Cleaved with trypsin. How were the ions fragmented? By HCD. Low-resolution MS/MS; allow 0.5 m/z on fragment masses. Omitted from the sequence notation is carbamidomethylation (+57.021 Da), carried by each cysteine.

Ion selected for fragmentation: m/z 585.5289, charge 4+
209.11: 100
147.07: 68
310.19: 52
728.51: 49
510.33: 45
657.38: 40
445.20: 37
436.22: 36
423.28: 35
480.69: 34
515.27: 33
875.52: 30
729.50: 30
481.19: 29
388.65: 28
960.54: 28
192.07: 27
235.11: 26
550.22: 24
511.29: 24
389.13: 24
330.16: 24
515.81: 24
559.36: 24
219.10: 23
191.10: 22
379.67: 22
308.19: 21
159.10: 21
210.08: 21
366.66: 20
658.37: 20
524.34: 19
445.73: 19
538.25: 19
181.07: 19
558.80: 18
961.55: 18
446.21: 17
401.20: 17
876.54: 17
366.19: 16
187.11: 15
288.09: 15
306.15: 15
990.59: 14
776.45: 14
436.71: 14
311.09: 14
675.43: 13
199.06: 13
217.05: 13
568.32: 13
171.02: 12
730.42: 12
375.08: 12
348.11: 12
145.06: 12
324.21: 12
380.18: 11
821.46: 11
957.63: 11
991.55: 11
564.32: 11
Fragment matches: 147.07 y1, 181.07 a2, 191.10 b2-H2O, 209.11 b2, 308.19 b3, 310.19 y2, 388.65 b7++, 423.28 y3, 445.20 b8++, 480.69 b9++, 510.33 y4, 515.27 b10-H2O++, 524.34 b10++, 538.25 b5, 558.80 b11-H2O++, 657.38 y5, 658.37 y5 M+1, 675.43 b13++ or b6, 728.51 y6, 729.50 y6 M+1, 776.45 b7, 875.52 y7, 876.54 y7 M+1, 960.54 b9, 961.55 b9 M+1, 990.59 y8, 991.55 y8 M+1
Best match: AHVDDHTLASSNTDFAFSLYK
Confidence: 99%
Calculated monoisotopic mass: 2338.0866 Da
Bonds covered: 15 of 20
Stretches of unproven order: A1-H2, H6-T7, S11-T13